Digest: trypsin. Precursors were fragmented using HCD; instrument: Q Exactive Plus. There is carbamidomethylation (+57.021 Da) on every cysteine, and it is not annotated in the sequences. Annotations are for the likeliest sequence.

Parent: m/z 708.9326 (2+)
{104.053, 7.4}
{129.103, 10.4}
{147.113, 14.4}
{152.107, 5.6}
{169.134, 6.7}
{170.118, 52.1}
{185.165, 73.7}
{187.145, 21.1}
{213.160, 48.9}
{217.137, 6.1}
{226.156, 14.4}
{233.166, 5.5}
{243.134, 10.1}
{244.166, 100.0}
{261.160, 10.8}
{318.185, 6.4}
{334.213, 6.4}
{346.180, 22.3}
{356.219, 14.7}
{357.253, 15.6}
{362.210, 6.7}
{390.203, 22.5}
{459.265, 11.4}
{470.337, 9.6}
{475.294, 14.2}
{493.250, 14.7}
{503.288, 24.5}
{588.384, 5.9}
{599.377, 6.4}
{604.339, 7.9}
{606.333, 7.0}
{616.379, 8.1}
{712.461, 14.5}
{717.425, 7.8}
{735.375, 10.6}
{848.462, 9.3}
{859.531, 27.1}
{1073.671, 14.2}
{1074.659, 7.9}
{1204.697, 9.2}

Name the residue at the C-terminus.
Residue: lysine (K).

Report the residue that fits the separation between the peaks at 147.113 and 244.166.
Gap of 97.053 observed, consistent with residue mass 97.053 for proline (P).

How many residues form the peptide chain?
Peptide length = 11 residues.

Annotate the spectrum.
y1 at 147.113, y2 at 244.166, y3 at 357.253, y4 at 470.337, y5 at 599.377, y6 at 712.461, y7 at 859.531, y8 at 1073.671, y9 at 1204.697, b2 at 213.160, y1-H2O at 129.103, y2-H2O at 226.156, a2 at 185.165, internal FL-CO at 233.166, internal LE at 243.134, internal FL at 261.160, internal MK(+86.04)-CO at 318.185, internal K(+86.04)F-CO at 334.213, internal MK(+86.04) at 346.180, internal LEL at 356.219, internal K(+86.04)F at 362.210, internal FLE at 390.203, internal LMK(+86.04) at 459.265, internal K(+86.04)FL at 475.294, internal MK(+86.04)F at 493.250, internal FLEL at 503.288, internal K(+86.04)FLE at 604.339, internal LMK(+86.04)F at 606.333, imm. M at 104.053

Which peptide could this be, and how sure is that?
VLMK(+86.04)FLELLPK
Confidence in the match: 90%

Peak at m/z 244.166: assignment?
Peak at m/z 244.166, assigned y2: the last 2 residues (PK), charge 1+.